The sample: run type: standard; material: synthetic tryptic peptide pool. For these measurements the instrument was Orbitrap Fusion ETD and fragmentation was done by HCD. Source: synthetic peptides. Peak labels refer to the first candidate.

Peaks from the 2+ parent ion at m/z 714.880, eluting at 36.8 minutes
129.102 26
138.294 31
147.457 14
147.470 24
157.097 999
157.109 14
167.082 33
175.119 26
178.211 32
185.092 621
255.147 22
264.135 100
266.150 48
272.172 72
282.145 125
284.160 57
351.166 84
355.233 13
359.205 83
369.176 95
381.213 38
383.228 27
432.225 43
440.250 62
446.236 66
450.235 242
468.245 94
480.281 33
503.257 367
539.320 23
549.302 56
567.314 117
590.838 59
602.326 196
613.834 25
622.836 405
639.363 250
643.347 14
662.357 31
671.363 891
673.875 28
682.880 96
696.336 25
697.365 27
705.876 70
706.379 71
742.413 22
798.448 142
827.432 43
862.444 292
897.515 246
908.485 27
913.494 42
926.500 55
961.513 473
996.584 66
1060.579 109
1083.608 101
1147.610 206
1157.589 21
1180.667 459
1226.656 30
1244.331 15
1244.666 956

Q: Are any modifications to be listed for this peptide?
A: Yes. Reportable: oxidation on M7.

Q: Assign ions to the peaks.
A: 175.119: y(1)+ +R, 272.172: y(2)+ +P, 359.205: y(3)+ +S, 446.236: y(4)+ +S, 503.257: y(5)+ +G, 602.326: y(6)+ +V, 862.444: y(8)+ +M(ox)L, 961.513: y(9)+ +V, 1060.579: y(10)+ +V, 1147.610: y(11)+ +S, 1244.666: y(12)+ +P, 622.836: y(12)++, 671.363: y(13)++ +P, 185.092: b(2)+ +SP, 282.145: b(3)+ +P, 369.176: b(4)+ +S, 468.245: b(5)+ +V, 567.314: b(6)+ +V, 827.432: b(8)+ +M(ox)L, 926.500: b(9)+ +V, 1157.589: b(12)+ +GSS, 157.109: y(1)-H2O+, 255.147: y(2)-NH3+, 798.448: y(8)-CH4SO+, 897.515: y(9)-CH4SO+, 996.584: y(10)-CH4SO+, 1083.608: y(11)-CH4SO+, 1180.667: y(12)-CH4SO+, 1226.656: y(12)-H2O+, 590.838: y(12)-CH4SO++, 613.834: y(12)-H2O++, 639.363: y(13)-CH4SO++, 662.357: y(13)-H2O++, 167.082: b(2)-H2O+, 264.135: b(3)-H2O+, 351.166: b(4)-H2O+, 450.235: b(5)-H2O+, 549.302: b(6)-H2O+, 696.336: b(7)-H2O+, 908.485: b(9)-H2O+, 157.097: a(2)+, 440.250: a(5)+, 539.320: a(6)+, 682.880: parent-CH4SO++, 705.876: parent-H2O++, 266.150: int(PSV-H2O), 284.160: int(PSV), 381.213: int(PPSV), 383.228: int(PSVV), 480.281: int(PPSVV), 643.347: int(PSVVM(ox)L), 706.379: parent-H2O++ iso1

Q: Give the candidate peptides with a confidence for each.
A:
* SPPSVVM(ox)LVGSSPR 99%

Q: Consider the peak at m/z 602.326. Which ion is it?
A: It is y(6)+ at m/z 602.326: the last 6 residues (VGSSPR), charge 1+.

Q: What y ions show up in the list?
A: y1, y2, y3, y4, y5, y6, y8, y9, y10, y11, y12 and y13.

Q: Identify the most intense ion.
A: m/z 157.097: a(2)+, the first 2 residues (SP), charge 1+, minus CO.